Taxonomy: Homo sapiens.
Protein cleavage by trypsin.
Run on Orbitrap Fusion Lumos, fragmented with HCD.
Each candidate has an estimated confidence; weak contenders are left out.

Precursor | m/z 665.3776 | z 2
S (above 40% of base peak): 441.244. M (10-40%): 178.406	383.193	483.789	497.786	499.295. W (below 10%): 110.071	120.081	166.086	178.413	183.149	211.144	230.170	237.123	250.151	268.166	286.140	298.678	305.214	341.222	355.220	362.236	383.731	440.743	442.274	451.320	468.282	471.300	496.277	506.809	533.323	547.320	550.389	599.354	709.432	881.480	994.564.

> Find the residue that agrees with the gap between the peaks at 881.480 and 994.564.
The spacing comes out at 113.084. That corresponds to leucine or isoleucine (L/I), residue mass 113.084.

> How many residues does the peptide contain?
Peptide length = 10 residues.

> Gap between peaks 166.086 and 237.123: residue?
The gap equals 71.037 and corresponds to alanine (A), which has a residue mass of 71.037.

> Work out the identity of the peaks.
166.09 y1 +F, 237.12 y2 +A, 362.24 b1 +[TMTpro]-G, 499.30 b2 +H, 709.43 b4 +PL, 383.73 b5++ +G, 881.48 b6 +D, 441.24 b6++, 994.56 b7 +I, 497.79 b7++, 547.32 b8++ +V, 471.30 a2, 183.15 internal PL-CO, 211.14 internal PL, 268.17 internal PLG, 286.14 internal LGD, 383.19 internal PLGD, 496.28 internal PLGDI, 110.07 imm H, 120.08 imm F, 305.21 tag ion

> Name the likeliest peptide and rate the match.
[TMTpro]-GHPLGDIVAF, 99%